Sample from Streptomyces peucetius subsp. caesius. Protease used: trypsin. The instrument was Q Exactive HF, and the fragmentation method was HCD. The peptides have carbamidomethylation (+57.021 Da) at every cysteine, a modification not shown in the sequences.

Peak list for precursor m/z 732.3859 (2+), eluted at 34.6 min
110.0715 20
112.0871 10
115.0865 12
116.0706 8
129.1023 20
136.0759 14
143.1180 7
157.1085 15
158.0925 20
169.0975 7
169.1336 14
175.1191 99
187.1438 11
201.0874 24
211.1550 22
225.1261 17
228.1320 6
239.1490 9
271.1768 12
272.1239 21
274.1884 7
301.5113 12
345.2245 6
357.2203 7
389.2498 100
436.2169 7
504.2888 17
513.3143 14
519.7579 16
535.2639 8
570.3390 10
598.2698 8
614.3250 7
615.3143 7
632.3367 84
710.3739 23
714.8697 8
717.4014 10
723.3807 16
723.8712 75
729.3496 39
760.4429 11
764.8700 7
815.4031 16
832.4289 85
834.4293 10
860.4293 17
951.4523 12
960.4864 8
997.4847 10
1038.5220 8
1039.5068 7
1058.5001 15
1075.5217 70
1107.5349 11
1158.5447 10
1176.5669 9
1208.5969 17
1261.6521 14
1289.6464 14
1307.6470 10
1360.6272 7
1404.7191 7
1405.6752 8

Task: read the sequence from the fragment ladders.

The neutral mass is 1462.757 Da for the 2+ precursor at m/z 732.3859.

y series (read from the C-terminus; start 19.018, water plus a proton):
y1 175.1191: +156.1013 = R
y3 389.2498: +214.1307 = a gap, perhaps L/I + T
y5 632.3367: +243.0869 = a gap, perhaps D + Q, or E + N, or G + W
y(n) 951.4523: +319.1156 = an unread stretch
y(n) 1107.5349: +156.0826 = a gap, perhaps R, or G + V
y(n) 1208.5969: +101.0620 = T
y(n) 1307.6470: +99.0501 = V
Remaining mass between the last y ion and MH+: 156.12 = R

With a proton (1.007) as the starting point, the b ladder from the N-terminus reads:
b(n) 357.2203: +356.2130 = an unread stretch
b(n) 513.3143: +156.0940 = a gap, perhaps R, or G + V
b(n) 570.3390: +57.0247 = G
b(n) 717.4014: +147.0624 = F
b(n) 832.4289: +115.0275 = D
b(n) 960.4864: +128.0575 = Q
b(n) 1075.5217: +115.0353 = D
b(n) 1176.5669: +101.0452 = T
b(n) 1289.6464: +113.0795 = L/I
Going from the last b ion to the whole peptide (MH+ minus water): 156.11 = R

The steps fix RVT{156.0940}GFDQDTLR, where a mass stands for residues that they leave open. Mass does not tell L from I, so L stands for either.

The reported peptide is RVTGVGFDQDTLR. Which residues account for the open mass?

156.0940 Da is GV, whose residues add up to 156.090.
Peptide mass: 1462.753 Da (calculated).

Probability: 0.99
Marked peaks:
Imm-R-17 112.0871
y1-18 157.1085
y1-17 158.0925
y1 175.1191
b2-17 239.1490
y2-17 271.1768
b3 357.2203
y3 389.2498
b5 513.3143
b6 570.3390
y5-18 614.3250
y5-17 615.3143
y5 632.3367
b7 717.4014
precursor-18(2+) 723.3807
precursor-17(2+) 723.8712
y6-18 729.3496
b8-17 815.4031
b8 832.4289
y8 951.4523
b9 960.4864
b10-17 1058.5001
b10 1075.5217
y10 1107.5349
b11-18 1158.5447
b11 1176.5669
y11 1208.5969
a12 1261.6521
b12 1289.6464
y12 1307.6470